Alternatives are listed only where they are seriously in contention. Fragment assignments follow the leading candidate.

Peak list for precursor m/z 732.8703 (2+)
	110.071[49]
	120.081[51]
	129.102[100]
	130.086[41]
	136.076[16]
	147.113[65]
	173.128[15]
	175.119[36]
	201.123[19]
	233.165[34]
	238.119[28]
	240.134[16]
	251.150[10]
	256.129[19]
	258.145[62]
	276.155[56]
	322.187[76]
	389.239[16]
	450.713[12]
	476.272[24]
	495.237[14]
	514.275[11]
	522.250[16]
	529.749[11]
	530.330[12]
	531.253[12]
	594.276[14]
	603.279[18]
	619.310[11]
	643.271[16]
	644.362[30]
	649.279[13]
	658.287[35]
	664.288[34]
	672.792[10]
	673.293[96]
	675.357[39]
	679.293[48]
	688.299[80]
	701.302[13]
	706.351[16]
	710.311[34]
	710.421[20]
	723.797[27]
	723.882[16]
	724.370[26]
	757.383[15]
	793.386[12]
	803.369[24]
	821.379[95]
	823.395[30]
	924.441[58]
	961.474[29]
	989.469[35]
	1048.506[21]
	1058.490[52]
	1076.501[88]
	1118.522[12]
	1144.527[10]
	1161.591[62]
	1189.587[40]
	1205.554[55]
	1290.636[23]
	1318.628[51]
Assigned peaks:
120.081 → F immonium
129.102 → y1-H2O
130.086 → y1-NH3
147.113 → y1
238.119 → SPA-H2O internal
256.129 → SPA internal
258.145 → y2-H2O
276.155 → y2
389.239 → y3
450.713 → b8-H2O(2+)
476.272 → y4
495.237 → b9(2+)
529.749 → b10-H2O(2+)
644.362 → y6
675.357 → y12(2+)
793.386 → a7
803.369 → b7-H2O
821.379 → b7
961.474 → a9
989.469 → b9
1048.506 → a10
1058.490 → b10-H2O
1076.501 → b10
1161.591 → a11
1189.587 → b11
1290.636 → a12
1318.628 → b12
Suggested sequence: DRDVTFSPASIEK (confidence 99%)
Chemical formula: C63H101N17O23
Intensity explained: 52%
Bonds covered: 6 of 12
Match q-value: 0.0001
Order taken from the database: R2-S7, P8-A9

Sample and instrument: The biological material was derived from Bos taurus. Sample conditions: material: rod outer segment membranes. The sample was digested using trypsin. Fragmentation was carried out by HCD, with Orbitrap Exploris 480 as the instrument.